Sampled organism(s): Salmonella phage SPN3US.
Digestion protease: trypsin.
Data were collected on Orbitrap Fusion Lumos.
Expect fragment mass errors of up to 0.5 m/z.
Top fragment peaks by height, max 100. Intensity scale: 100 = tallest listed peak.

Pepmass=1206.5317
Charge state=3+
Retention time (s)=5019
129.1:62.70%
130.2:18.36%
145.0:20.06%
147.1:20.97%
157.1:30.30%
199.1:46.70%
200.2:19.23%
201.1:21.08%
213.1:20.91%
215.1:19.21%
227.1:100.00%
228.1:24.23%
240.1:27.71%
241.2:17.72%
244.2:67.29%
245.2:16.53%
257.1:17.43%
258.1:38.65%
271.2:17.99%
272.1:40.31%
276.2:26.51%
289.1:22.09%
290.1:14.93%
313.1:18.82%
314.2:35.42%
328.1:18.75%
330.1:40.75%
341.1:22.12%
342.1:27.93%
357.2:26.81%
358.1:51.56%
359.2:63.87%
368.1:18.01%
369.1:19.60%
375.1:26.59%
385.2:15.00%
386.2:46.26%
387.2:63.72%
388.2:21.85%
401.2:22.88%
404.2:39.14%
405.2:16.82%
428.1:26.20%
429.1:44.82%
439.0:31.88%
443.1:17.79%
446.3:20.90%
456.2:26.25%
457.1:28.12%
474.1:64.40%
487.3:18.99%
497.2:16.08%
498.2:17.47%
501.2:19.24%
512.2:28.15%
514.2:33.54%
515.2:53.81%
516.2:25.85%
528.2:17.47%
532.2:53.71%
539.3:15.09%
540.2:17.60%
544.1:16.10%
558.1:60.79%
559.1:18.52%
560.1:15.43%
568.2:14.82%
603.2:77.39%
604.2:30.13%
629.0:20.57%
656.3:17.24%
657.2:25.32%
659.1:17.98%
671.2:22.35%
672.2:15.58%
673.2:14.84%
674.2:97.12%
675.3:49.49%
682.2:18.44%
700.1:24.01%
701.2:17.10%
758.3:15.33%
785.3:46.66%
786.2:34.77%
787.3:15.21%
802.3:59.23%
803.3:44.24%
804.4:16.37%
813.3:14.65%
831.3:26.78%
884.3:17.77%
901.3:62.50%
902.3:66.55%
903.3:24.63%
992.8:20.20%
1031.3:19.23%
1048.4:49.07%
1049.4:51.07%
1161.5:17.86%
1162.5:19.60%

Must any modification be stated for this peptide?
Yes. Mods: carbamidomethylation on C15 and carbamidomethylation on C19.

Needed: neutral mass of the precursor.
3616.573 Da, found by subtracting 1.00728 from the m/z and multiplying the difference by 3.

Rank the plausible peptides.
SGVDDPEMAEIAEEC[Carbamidomethyl]KQEC[Carbamidomethyl]YDLFVQAAQQEK, 0.99

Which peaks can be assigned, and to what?
- y(1), 147.1
- y(2), 276.2
- y(3), 404.2
- y(4), 532.2
- y(5), 603.2
- y(6), 674.2
- y(7), 802.3
- y(8), 901.3
- y(9), 1048.4
- y(10), 1161.5
- y(16)^2+, 992.8
- b(2), 145.0
- b(3), 244.2
- b(4), 359.2
- b(5), 474.1
- b(7), 700.1
- b(8), 831.3
- b(9), 902.3
- b(10), 1031.3
- y(1)-H2O, 129.1
- y(6)-NH3, 657.2
- b(4)-H2O, 341.1
- b(7)-H2O, 682.2
- b(8)-H2O, 813.3
- b(9)-H2O or y(8)-NH3, 884.3
- y(5) 13C, 604.2
- y(6) 13C, 675.3
- b(9) 13C, 903.3

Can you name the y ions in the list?
y1, y2, y3, y4, y5, y6, y7, y8, y9, y10 and y16.

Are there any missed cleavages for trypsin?
1: after K16.

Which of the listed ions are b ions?
b2, b3, b4, b5, b7, b8, b9 and b10.

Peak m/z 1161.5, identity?
The signal at m/z 1161.5 is annotated y(10): the last 10 residues (LFVQAAQQEK), charge 1+.